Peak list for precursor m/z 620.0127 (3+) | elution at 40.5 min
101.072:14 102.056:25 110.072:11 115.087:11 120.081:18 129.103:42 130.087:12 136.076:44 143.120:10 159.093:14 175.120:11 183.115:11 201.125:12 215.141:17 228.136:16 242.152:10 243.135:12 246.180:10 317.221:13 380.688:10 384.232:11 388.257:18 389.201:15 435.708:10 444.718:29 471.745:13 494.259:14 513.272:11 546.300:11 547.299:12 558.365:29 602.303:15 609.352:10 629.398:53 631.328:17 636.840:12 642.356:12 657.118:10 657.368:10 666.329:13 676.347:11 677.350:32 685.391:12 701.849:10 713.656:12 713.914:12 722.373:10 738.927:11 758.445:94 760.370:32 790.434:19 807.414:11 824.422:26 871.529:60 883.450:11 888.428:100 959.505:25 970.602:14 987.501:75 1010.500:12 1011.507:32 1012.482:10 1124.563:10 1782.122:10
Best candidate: LRMTEEQVIEAAVAAVK (99%)
Mods: none
Chemical formula: C80H140N22O26S
Mass error: +7.1 ppm
Share of listed intensity explained: 61%
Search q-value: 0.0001
Source protein: 2-isopropylmalate synthase (leuA, A0A1M6E579)
Precursor neutral mass: 1857.016 Da
Stretches of unproven order: L1-M3, T4-E5, A12-V13, V16-K17
Peak identities: 101.07 = Q immonium; 102.06 = E immonium; 129.10 = y1-H2O; 130.09 = y1-NH3; 201.13 = b3++; 228.14 = internal QV; 242.15 = internal AAV; 243.14 = b4-NH3++; 246.18 = y2; 317.22 = y3; 380.69 = b6++; 388.26 = y4; 389.20 = internal RMT; 435.71 = b7-H2O++; 444.72 = b7++; 494.26 = b8++; 558.37 = y6; 629.40 = y7; 631.33 = b5; 677.35 = b12-H2O++; 758.45 = y8; 760.37 = b6; 871.53 = y9; 888.43 = b7; 959.51 = a8; 970.60 = y10; 987.50 = b8

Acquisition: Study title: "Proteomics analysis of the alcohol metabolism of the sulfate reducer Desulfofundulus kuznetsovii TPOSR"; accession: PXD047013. Sample: Desulfofundulus sp. TPOSR. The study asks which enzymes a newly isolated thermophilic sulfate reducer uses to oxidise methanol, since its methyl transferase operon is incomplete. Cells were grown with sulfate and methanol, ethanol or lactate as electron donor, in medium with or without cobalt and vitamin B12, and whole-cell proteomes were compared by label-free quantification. The proteins had been digested by trypsin. Peptides were fragmented with HCD and the spectra were recorded on Orbitrap Exploris 480.